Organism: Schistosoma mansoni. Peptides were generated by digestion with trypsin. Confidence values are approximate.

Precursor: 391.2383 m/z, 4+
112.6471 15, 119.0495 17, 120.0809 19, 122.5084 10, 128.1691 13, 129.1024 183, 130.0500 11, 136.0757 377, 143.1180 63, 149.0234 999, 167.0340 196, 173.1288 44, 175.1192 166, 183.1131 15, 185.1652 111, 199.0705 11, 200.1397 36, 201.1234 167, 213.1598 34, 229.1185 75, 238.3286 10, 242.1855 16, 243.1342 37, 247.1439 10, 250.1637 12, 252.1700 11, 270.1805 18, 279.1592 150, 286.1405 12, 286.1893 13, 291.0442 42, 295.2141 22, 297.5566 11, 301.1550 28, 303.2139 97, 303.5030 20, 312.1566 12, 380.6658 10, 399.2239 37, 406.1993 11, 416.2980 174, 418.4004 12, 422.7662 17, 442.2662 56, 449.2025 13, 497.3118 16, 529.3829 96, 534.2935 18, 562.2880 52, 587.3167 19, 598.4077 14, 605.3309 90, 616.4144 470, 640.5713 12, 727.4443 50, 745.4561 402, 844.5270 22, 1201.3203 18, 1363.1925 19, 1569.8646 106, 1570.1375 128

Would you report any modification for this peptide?
Nope.

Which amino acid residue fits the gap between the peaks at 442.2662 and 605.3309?
The gap is 163.0647, which matches tyrosine (Y), residue mass 163.0633.

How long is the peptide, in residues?
It contains 13 residues.

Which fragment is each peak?
| m/z | ion |
|---|---|
| 175.1192 | y1 +R |
| 303.2139 | y2 +K |
| 416.2980 | y3 +I |
| 529.3829 | y4 +L |
| 616.4144 | y5 +S |
| 745.4561 | y6 +E |
| 844.5270 | y7 +V |
| 422.7662 | y7^2 |
| 200.1397 | b2 +AK |
| 442.2662 | b4 +LE |
| 605.3309 | b5 +Y |
| 286.1893 | y2-NH3 |
| 598.4077 | y5-H2O |
| 727.4443 | y6-H2O |
| 183.1131 | b2-NH3 |
| 295.2141 | b3-H2O |
| 587.3167 | b5-H2O |
| 173.1288 | internal-SL-CO |
| 185.1652 | internal-LV-CO |
| 201.1234 | internal-SL |
| 213.1598 | internal-LV |
| 229.1185 | internal-VE |
| 242.1855 | internal-KL |
| 243.1342 | internal-LE |
| 406.1993 | internal-LEY |
| 534.2935 | internal-KLEY |
| 136.0757 | immonium Y |

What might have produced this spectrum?
AKLEYLVESLIKR (99%)

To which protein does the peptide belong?
Putative heat shock protein 70 (Hsp70) (A0A3Q0KK62), residues 326 to 338.

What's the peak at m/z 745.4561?
The signal at m/z 745.4561 corresponds to y6, namely the last 6 residues (ESLIKR), charge 1+.

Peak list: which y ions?
y1, y2, y3, y4, y5, y6 and y7.

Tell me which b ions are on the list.
b2, b4 and b5.